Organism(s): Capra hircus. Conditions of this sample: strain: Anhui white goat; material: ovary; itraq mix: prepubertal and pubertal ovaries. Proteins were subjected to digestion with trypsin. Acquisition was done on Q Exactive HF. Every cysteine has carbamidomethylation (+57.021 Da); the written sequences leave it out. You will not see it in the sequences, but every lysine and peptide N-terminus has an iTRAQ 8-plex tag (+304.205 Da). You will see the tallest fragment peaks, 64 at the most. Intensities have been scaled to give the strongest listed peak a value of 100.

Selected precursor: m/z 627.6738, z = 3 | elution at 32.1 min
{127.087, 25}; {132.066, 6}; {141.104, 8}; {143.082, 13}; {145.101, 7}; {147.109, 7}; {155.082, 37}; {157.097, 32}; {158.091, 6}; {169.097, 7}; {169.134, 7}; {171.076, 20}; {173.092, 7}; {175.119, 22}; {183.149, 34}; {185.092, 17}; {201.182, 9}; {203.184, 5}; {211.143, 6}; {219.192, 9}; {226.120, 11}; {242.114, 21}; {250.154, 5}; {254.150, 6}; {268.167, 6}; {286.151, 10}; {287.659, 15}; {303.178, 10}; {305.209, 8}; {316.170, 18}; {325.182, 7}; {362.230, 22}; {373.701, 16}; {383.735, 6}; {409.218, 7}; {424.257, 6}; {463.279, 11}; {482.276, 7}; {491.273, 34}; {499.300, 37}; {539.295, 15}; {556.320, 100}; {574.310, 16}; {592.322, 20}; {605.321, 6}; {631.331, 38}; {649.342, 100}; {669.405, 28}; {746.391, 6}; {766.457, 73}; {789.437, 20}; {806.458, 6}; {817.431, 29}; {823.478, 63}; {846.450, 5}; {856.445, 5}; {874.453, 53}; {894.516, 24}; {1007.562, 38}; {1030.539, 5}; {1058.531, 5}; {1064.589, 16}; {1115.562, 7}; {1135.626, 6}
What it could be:
1. GETGPAGP(ox)AGPIGPVGAR	90%
Modifications: oxidation on P8 | Elemental formula: C74[13C]7H133N24[15N]O26 | Theoretical neutral mass: 1880.0059 Da | Precursor mass error: -3.4 ppm | Explained intensity: 87% | Cleavages seen: 15 of 17 | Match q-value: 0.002
Matched peaks: [(127.087, "GP-CO internal"), (143.082, "GP(ox)-CO internal"), (155.082, "GP internal"), (157.097, "VG internal"), (158.091, "y1-NH3"), (169.097, "PA internal"), (171.076, "GP(ox) internal"), (175.119, "y1"), (183.149, "PI-CO internal"), (185.092, "P(ox)A internal"), (211.143, "PI internal"), (226.120, "GPA internal"), (242.114, "AGP(ox) internal"), (250.154, "y5 2+"), (254.150, "GPV internal"), (268.167, "GPI internal"), (286.151, "y3-NH3"), (303.178, "y3"), (362.230, "b1"), (383.735, "y8 2+"), (463.279, "a2"), (482.276, "y5-NH3"), (491.273, "b2"), (499.300, "y5"), (539.295, "y6-NH3"), (556.320, "y6"), (574.310, "b3-H2O"), (592.322, "b3"), (631.331, "b4-H2O"), (649.342, "b4"), (669.405, "y7"), (746.391, "b5"), (766.457, "y8"), (789.437, "a6"), (806.458, "y9-NH3"), (817.431, "b6"), (823.478, "y9"), (856.445, "b7-H2O"), (874.453, "b7"), (894.516, "y10"), (1007.562, "y11"), (1058.531, "b9"), (1064.589, "y12"), (1115.562, "b10"), (1135.626, "y13")]